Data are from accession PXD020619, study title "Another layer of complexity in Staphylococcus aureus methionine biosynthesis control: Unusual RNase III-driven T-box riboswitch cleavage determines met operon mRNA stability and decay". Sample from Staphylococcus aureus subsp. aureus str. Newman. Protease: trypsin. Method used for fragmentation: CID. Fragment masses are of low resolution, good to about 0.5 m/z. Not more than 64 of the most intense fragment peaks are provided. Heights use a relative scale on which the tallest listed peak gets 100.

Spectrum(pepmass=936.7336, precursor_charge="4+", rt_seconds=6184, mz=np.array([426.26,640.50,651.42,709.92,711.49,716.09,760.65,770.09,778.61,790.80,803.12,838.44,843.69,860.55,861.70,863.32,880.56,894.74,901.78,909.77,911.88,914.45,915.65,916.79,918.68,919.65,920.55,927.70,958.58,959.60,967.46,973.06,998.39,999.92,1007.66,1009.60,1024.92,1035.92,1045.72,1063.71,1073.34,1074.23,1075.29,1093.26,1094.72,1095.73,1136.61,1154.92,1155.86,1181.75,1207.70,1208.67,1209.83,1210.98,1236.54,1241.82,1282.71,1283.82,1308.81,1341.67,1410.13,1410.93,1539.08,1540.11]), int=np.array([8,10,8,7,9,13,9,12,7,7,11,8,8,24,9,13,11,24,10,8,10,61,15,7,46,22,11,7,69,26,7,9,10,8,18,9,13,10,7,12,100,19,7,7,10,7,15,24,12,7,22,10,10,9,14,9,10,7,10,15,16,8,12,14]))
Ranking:
1. AK(+8)ETFYITTPIYYPSGNLHIGHAYSTVAGDVIAR(+10), 0.99
Modifications: a heavy SILAC label on K2 and a heavy SILAC label on R34
Calculated monoisotopic mass: 3742.9114 Da
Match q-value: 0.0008
Source protein: Methionine--tRNA ligase (metG, P67578)
Position in protein: 2-35
Observed mass: 3742.905 Da
Order taken from the database: A1-Y6, I7-T9, P10-I11, S15-H22, A23-Y24, S25-V27, G29-R34
Peak identities: 1073.34 = y21^2, 1154.92 = y22^2, 1341.67 = y25^2, 1236.54 = y23^2, 1024.92 = y20^2, 716.09 = y21^3, 1063.71 = b9, 640.50 = y6, 998.39 = y10, 711.49 = y7, 838.44 = b22^3, 999.92 = y28^3, 1045.72 = b9-18